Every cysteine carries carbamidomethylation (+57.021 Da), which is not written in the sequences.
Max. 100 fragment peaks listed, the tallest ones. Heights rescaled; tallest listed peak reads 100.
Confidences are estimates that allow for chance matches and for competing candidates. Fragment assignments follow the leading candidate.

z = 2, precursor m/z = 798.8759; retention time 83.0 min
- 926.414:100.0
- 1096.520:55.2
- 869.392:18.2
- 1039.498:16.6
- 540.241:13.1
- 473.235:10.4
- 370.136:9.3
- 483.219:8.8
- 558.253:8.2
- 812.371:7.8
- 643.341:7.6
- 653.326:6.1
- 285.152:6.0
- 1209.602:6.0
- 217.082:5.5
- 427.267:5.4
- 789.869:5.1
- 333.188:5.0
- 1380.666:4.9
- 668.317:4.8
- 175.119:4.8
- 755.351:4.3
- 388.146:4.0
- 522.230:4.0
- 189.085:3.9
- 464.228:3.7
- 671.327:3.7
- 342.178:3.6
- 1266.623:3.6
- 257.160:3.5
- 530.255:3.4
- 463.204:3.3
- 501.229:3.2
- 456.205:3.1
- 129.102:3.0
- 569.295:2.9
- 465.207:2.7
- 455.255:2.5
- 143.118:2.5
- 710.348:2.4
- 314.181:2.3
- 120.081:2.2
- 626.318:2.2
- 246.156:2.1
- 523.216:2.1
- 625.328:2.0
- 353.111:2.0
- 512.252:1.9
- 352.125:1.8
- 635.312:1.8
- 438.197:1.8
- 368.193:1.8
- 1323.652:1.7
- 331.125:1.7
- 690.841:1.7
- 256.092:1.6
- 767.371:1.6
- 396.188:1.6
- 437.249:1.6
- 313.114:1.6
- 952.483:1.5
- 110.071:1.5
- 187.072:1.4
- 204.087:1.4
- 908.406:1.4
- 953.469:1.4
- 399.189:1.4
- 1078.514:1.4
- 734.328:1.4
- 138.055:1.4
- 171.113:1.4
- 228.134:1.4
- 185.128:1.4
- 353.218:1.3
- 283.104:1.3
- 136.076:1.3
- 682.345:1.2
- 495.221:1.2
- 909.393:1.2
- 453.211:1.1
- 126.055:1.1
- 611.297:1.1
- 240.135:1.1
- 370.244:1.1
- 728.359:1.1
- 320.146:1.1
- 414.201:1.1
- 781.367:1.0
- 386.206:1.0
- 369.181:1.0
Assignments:
120.081	imm F
143.118	internal GL-CO
171.113	internal GL
175.119	y1
187.072	internal EG
189.085	a2
217.082	b2
228.134	internal GGL
246.156	y2
256.092	b3-H2O
313.114	b4-H2O
331.125	b4
333.188	y3
370.136	b5-H2O
388.146	b5
464.228	y4
473.235	a6
483.219	b6-H2O
501.229	b6
530.255	a7
540.241	b7-H2O
558.253	b7
611.297	y5
653.326	b8-H2O
668.317	y6
690.841	y16^2
710.348	b9-H2O
728.359	b9
755.351	y7
767.371	b10-H2O
789.869	precursor-H2O^2
812.371	y8
869.392	y9
908.406	y10-H2O
909.393	y10-NH3
926.414	y10
1039.498	y11
1078.514	y12-H2O
1096.520	y12
1209.602	y13
1266.623	y14
1323.652	y15
1380.666	y16
Best candidate: SEGGGLGIGGGSGFMSAR
Probability: 99%
Elemental formula: C65H105N21O24S
Calculated monoisotopic mass: 1595.7362 Da
Mass error: +0.7 ppm
Share of listed intensity explained: 77%
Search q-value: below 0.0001
Order not fixed by the main ion series: S1-E2

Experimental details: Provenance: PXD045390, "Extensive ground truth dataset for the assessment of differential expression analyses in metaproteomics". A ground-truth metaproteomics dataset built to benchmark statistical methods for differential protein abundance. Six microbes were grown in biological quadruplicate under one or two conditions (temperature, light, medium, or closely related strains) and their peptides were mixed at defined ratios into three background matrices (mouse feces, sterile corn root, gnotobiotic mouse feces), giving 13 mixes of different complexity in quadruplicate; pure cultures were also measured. Cleaved with trypsin. Mass spectrometer: Orbitrap Exploris 480. Fragmentation method: HCD.